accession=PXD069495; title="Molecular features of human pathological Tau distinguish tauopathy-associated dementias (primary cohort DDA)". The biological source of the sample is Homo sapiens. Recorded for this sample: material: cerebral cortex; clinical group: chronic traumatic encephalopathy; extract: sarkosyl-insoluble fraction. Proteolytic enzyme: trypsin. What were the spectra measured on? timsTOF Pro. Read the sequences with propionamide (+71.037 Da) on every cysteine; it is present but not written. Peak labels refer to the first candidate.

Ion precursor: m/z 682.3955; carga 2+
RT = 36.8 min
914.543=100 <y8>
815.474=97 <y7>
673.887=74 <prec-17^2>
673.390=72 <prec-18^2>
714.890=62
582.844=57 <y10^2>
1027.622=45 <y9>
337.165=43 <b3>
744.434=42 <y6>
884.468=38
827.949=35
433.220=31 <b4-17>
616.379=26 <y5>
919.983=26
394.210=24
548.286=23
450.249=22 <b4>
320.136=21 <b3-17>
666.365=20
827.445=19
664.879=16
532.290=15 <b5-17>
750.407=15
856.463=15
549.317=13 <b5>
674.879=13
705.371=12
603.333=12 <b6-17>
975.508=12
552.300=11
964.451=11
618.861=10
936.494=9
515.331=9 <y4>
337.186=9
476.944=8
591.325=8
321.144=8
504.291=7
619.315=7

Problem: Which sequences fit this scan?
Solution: QAHLVAQTNLLR - firm, 99%

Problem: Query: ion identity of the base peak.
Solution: m/z: 914.543 | Ion: y8 | Description: the last 8 residues (VAQTNLLR), charge 1+